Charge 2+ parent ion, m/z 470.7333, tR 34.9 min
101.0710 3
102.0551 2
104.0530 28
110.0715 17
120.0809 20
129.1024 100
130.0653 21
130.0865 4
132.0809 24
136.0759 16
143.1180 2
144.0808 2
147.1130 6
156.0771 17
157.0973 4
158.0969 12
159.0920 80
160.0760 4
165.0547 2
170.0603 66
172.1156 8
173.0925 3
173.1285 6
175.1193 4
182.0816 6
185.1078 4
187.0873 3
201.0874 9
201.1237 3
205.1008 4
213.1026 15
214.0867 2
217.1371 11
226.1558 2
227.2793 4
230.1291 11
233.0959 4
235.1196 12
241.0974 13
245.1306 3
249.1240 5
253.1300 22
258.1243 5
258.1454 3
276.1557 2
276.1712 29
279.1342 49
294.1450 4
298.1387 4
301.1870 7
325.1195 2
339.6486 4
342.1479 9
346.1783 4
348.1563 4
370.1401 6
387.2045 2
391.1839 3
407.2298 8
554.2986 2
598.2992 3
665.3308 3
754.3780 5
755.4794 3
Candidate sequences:
* WAEFKPY	95%
Theoretical neutral mass: 939.4491 Da
Explained intensity: 28%
Bond coverage: 6 of 6
Cleavage: one end was not made by the enzyme
Order not shown by the fragments: none
Identified fragments: 182.0816: y1, 279.1342: y2, 407.2298: y3, 554.2986: y4, 754.3780: y6, 258.1243: b2, 665.3308: y5-H2O, 230.1291: a2, 348.1563: internal AEF, 102.0551: imm E, 120.0809: imm F, 136.0759: imm Y, 159.0920: imm W

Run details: The sample was digested using trypsin. Fragmentation method: HCD.